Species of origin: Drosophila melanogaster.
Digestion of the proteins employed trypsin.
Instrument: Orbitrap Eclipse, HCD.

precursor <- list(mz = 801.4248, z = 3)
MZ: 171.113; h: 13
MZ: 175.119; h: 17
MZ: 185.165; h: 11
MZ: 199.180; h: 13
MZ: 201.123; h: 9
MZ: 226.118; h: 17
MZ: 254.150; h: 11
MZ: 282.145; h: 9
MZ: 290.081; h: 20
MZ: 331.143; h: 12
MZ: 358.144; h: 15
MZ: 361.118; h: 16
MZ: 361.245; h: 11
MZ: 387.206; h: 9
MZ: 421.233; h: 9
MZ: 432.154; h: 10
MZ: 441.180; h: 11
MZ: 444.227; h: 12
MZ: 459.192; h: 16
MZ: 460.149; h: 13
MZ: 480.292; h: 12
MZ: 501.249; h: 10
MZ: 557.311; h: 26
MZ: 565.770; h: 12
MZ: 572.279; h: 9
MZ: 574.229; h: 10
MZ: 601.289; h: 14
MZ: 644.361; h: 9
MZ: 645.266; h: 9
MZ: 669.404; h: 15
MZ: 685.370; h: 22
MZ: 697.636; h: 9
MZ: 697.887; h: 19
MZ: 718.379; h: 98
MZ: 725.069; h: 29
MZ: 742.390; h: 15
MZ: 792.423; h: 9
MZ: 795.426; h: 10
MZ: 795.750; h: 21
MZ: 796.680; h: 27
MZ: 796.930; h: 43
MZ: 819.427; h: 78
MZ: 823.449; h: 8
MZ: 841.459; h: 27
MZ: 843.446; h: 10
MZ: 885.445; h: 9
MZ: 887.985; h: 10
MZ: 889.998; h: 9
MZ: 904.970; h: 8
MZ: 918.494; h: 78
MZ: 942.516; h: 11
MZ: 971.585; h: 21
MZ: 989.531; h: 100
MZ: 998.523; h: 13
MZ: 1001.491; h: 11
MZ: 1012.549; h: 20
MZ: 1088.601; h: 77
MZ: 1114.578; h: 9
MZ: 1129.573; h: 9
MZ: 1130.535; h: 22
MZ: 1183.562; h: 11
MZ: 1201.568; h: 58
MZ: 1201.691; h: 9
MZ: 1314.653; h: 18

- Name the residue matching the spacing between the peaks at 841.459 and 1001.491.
  The step is 160.032; cysteine (C) with carbamidomethylation has residue mass 160.031 and matches it.

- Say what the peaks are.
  [(361.245, "y3 +TIK"), (718.379, "y6 +PME"), (819.427, "y7 +T"), (918.494, "y8 +V"), (989.531, "y9 +A"), (1088.601, "y10 +V"), (1201.691, "y11 +I"), (387.206, "b3 +LLC(cam)"), (444.227, "b4 +G"), (557.311, "b5 +L"), (685.370, "b7 +GA"), (742.390, "b8 +G"), (841.459, "b9 +V"), (1001.491, "b10 +C(cam)"), (1130.535, "b11 +E"), (1201.568, "b12 +A"), (1314.653, "b13 +I"), (823.449, "b9-18"), (1183.562, "b12-18"), (199.180, "a2"), (795.750, "parent-17^3+"), (171.113, "internal GL"), (201.123, "internal VT"), (290.081, "internal C(cam)E"), (331.143, "internal LC(cam)G"), (358.144, "internal PME"), (361.118, "internal C(cam)EA"), (459.192, "internal TPME")]

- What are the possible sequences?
  LLC(cam)GLGAGVC(cam)EAIVAVTPMETIK - 0.99

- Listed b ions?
  b3, b4, b5, b7, b8, b9, b10, b11, b12 and b13.

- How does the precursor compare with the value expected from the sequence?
  We calculate m/z 801.4212, so the error is +4.4 ppm.

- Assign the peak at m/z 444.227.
  Identity of m/z 444.227: b4 - the first 4 residues (LLCG), charge 1+.

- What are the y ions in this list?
  y3, y6, y7, y8, y9, y10 and y11.